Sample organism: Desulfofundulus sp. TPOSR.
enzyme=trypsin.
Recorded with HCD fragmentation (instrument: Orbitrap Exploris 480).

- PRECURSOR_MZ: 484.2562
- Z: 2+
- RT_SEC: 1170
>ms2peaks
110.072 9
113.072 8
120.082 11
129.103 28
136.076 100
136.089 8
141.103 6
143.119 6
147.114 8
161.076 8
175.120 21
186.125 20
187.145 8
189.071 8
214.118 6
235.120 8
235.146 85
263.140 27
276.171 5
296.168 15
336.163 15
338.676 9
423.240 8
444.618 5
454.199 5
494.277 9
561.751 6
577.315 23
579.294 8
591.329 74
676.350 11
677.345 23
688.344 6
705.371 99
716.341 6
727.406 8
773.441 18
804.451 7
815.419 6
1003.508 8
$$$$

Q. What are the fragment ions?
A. 120.082 imm F, 136.076 imm Y, 175.120 y1, 235.146 a2, 263.140 b2, 276.171 y2, 296.168 y5^2+, 423.240 y3, 494.277 y4, 591.329 y5, 688.344 y6-17, 705.371 y6, 804.451 y7

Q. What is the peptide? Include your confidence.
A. YVNPAFTR, secure, 99%

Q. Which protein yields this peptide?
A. PAS domain S-box-containing protein (SAMN02745219_00425, A0A1M6BKA0, Desulfofundulus thermosubterraneus), residues 143 to 150.

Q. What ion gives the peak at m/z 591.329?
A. m/z 591.329 is identified as y5, representing the last 5 residues (PAFTR), charge 1+.

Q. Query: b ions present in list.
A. b2.

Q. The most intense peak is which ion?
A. You are looking at imm Y at m/z 136.076, which corresponds to the immonium ion of tyrosine.